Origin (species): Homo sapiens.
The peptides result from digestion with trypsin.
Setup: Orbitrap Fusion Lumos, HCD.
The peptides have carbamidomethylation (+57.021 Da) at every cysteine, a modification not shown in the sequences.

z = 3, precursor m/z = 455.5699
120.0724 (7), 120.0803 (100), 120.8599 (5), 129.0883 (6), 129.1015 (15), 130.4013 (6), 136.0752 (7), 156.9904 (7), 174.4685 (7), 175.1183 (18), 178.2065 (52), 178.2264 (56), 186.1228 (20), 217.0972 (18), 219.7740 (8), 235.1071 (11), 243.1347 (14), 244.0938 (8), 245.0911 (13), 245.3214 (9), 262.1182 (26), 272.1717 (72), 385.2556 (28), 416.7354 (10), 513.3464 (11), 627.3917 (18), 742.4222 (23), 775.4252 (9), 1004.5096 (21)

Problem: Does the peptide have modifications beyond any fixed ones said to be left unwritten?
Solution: Yes. Modification list: a diglycine remnant of ubiquitin on K7.

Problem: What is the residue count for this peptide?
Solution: Peptide length = 10 residues.

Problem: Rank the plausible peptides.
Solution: FNVDFDK[GG]LPR
Assignment confidence: high
Alternative assignments: n/a

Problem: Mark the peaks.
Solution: 120.0803 is F immonium; 175.1183 is y1; 245.0911 is b2-NH3; 262.1182 is b2; 272.1717 is y2; 385.2556 is y3; 627.3917 is y4; 742.4222 is y5; 1004.5096 is y7

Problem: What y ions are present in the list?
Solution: y1, y2, y3, y4, y5 and y7.

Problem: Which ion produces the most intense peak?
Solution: m/z 120.0803 represents F immonium, namely the immonium ion of phenylalanine.

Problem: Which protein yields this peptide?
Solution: E3 ubiquitin-protein ligase RNF213 (RNF213, Q63HN8), residues 2361 to 2370.

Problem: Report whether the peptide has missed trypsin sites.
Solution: Zero.